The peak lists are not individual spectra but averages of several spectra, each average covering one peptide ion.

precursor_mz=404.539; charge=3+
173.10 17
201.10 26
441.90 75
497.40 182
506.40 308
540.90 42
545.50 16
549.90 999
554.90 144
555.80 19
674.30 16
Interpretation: ISEAHEELQR, high, 99%
PTMs: none
Intensity explained: 89%
Taxon: Schizosaccharomyces pombe
Fragment annotation: 549.90 = y9++, 506.40 = y8++, 497.40 = y8-H2O++, 441.90 = y7++, 540.90 = y9-H2O++, 201.10 = b2, 674.30 = y5

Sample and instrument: Taxonomy: Schizosaccharomyces pombe. Spectra were acquired by CID fragmentation. The fragment scans are low resolution (about ±0.5 m/z).